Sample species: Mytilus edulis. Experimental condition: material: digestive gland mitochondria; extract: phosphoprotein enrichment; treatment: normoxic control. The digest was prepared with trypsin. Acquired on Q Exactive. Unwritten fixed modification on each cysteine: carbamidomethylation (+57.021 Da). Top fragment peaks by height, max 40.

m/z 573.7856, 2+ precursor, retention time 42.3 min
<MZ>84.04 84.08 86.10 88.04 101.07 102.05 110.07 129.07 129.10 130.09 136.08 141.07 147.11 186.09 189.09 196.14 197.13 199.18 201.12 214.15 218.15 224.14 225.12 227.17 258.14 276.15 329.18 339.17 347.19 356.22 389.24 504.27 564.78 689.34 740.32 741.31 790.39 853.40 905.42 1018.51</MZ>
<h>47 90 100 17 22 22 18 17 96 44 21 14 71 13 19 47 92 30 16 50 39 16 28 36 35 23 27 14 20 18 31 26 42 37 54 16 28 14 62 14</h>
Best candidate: QLDTNADLEK
P(correct): 99%
Not ruled out: -
PTMs: none
Error: +0.2 ppm
Share of listed intensity explained: 72%
Cleavages seen: 8 of 9
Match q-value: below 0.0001
Residues the ladder does not order: N5-A6
Explained peaks: 147.11 (y1); 276.15 (y2); 389.24 (y3); 504.27 (y4); 689.34 (y6); 790.39 (y7); 905.42 (y8); 1018.51 (y9); 129.10 (y1-H2O); 130.09 (y1-NH3); 258.14 (y2-H2O); 224.14 (b2-H2O); 225.12 (b2-NH3); 339.17 (b3-H2O); 740.32 (b7-H2O); 853.40 (b8-H2O); 101.07 (a1); 214.15 (a2); 329.18 (a3); 564.78 (precursor-H2O²⁺); 186.09 (int NA); 84.04 (immonium E-H2O); 84.08 (immonium K-NH3); 86.10 (immonium L/I); 88.04 (immonium D); 102.05 (immonium E)